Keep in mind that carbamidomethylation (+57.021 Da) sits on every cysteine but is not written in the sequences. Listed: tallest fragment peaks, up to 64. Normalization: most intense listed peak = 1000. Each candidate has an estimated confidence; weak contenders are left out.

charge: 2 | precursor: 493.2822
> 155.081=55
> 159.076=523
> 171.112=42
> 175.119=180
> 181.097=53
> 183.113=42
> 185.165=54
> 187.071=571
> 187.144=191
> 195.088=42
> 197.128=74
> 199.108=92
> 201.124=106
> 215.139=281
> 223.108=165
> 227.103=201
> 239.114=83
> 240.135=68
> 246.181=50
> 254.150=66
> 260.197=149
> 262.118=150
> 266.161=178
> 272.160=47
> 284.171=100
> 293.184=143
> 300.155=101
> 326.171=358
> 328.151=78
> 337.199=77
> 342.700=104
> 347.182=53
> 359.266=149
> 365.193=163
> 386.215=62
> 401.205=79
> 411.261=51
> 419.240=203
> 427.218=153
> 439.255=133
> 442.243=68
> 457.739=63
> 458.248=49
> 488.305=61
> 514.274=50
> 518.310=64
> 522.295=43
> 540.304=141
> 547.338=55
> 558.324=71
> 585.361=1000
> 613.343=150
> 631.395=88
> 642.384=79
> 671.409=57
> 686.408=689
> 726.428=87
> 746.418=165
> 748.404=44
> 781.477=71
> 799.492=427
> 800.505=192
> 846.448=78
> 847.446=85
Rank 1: GEITPEVIK
Confidence: 0.99
Lower-ranked matches: none
Formula: C44H76N10O15
Calculated mass: 984.5492 Da
Matched intensity: 61%
Cleavages seen: 6 of 8
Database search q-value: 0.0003
Protein match: Protein translocase subunit SecA (secA, O67718)
Protein's organism: Aquifex aeolicus
Observed mass: 984.550 Da
Stretches of unproven order: G1-E2, I8-K9
Peak annotations: y5 = 585.361, y6 = 686.408, b2 = 187.071, a2 = 159.076, y7 = 799.492, int. PEV = 326.171, int. IT = 215.139, int. PE = 227.103, int. IT-CO = 187.144, int. TPEV = 427.218, y2 = 260.197, y3 = 359.266, y5++ = 293.184, int. PEVI = 439.255, b3 = 300.155, int. TP = 199.108, b4 = 401.205, int. TPE = 328.151, int. IT-H2O = 197.128, y7-H2O = 781.477, y4 = 488.305, int. TP-H2O = 181.097, a3 = 272.160, int. TP-CO = 171.112

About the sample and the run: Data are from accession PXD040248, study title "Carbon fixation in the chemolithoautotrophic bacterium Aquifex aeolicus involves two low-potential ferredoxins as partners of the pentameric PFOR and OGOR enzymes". Derived from Aquifex aeolicus. Experimental condition: strain: VF5; material: cells; medium: SME mineral medium with thiosulfate under H2/CO2; time: late exponential phase; extract: total protein extract (5% SDS), S-Trap digestion. Enzyme: trypsin. Peptides were fragmented with HCD and the spectra were recorded on Q Exactive.